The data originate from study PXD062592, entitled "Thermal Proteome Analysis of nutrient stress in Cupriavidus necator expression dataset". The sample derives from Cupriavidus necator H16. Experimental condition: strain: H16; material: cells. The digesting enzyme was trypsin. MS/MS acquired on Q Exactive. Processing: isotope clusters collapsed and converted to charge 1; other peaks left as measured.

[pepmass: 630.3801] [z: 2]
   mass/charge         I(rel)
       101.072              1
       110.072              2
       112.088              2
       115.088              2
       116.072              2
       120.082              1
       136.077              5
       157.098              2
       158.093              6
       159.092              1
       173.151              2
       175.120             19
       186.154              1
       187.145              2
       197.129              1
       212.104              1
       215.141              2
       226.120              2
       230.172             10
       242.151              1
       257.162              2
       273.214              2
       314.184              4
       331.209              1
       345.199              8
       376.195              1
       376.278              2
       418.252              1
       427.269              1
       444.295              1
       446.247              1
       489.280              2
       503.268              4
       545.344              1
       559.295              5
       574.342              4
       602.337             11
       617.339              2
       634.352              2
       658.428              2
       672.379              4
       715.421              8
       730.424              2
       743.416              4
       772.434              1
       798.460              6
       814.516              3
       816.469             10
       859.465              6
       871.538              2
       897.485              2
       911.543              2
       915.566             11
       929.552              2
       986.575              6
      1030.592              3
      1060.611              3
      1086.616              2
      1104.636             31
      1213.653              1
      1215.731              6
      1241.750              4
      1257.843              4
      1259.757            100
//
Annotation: imm(R-17) (112.088); y1-17 (158.093); y1 (175.120); intact tag (230.172); y2-17 (257.162); y3-17 (314.184); y3 (331.209); b1 (345.199); a2 (418.252); y4-17 (427.269); y4 (444.295); b2 (446.247); b3 (503.268); y5 (545.344); a4 (574.342); b4 (602.337); y6 (658.428); b5 (715.421); b6-18 (798.460); y8 (814.516); b6 (816.469); b7-18 (911.543); y9 (915.566); b7 (929.552); b8 (986.575); prec (1259.757)
First choice: (+229.16)-DTGVITLGVR
P(correct): 99%
PTMs: a TMT 6/10/11-plex tag on the N-terminus
Monoisotopic mass: 1258.7448 Da
Matched intensity: 65%
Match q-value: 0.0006
Source protein: ABC-type transporter, periplasmic component: PAAT family (H16_A0472, Q0KEE9)
Observed mass: 1258.746 Da